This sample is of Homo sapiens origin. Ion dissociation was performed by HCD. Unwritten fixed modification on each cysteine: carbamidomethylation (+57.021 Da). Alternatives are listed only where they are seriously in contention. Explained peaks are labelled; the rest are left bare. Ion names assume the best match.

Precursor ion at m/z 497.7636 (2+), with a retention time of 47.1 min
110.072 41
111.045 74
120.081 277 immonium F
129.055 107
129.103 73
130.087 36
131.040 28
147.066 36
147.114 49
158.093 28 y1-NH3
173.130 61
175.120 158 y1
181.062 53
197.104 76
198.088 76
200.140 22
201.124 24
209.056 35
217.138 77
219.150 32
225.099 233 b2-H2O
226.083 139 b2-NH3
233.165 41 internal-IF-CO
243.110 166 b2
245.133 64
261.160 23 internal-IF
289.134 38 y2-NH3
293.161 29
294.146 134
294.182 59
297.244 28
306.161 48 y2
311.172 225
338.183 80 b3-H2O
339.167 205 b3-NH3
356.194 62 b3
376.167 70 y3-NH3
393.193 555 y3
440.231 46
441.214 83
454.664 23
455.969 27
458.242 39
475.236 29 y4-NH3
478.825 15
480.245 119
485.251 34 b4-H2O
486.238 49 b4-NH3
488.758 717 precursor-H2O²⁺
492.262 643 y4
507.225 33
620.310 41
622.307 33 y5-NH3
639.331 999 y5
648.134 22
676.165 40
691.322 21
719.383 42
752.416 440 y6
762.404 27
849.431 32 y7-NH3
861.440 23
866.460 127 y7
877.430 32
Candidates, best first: {"QNIFVSMR": "99%"}
Modified residues: none
Elemental formula: C43H71N13O12S
Mass error: +6.1 ppm
Explained intensity: 72%
Source protein: Guanine nucleotide-binding protein subunit alpha-15 (GNA15, P30679)
Protein positions: 84-91
Protein's organism: Homo sapiens